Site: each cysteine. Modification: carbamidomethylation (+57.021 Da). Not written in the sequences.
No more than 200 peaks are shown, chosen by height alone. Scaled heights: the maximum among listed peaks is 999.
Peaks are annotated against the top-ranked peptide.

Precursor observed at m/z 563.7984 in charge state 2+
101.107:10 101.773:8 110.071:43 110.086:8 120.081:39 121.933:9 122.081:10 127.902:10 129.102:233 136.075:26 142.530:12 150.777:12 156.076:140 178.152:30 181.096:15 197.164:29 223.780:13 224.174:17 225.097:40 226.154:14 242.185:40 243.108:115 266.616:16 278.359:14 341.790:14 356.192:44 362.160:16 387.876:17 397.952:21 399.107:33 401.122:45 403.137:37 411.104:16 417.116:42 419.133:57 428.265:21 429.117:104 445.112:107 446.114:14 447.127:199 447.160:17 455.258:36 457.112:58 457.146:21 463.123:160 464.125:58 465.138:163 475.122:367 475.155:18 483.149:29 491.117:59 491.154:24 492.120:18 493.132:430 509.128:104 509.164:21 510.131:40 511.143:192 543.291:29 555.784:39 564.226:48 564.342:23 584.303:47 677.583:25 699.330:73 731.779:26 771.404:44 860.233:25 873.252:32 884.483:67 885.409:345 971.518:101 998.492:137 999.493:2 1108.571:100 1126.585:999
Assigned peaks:
- 156.08: y_1
- 243.11: y_2
- 356.19: y_3
- 455.26: y_4
- 584.30: y_5
- 699.33: y_6
- 885.41: y_7
- 998.49: y_8
- 242.19: b_2
- 428.27: b_3
- 543.29: b_4
- 771.40: b_6
- 884.48: b_7
- 971.52: b_8
- 225.10: y_2-H2O
- 224.17: b_2-H2O
- 101.11: a_1
- 1126.59: p
- 110.07: H immonium
- 999.49: y_8 M+1
Putative IDs: {"KLWDEVLSH": "99%"}
PTMs: none | Formula: C52H79N13O15 | Theoretical neutral mass: 1125.5819 Da | Matched intensity: 41% | Protein: E3 ubiquitin-protein ligase UHRF2 (UHRF2, Q96PU4) | Species: Homo sapiens | Neutral mass: 1125.582 Da

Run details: The sample originates from Homo sapiens. Immunopeptidomics of the Jurkat T-cell leukemia line, in which HLA class I peptides were isolated after cell lysis with different detergents at concentrations above or below their critical micelle concentration. The data serve to test a computational pipeline that refines peptide-spectrum assignment using the HLA allele binding specificities of the cell line. Digestion protocol: none (no protease). Source instrument: Orbitrap Fusion Lumos.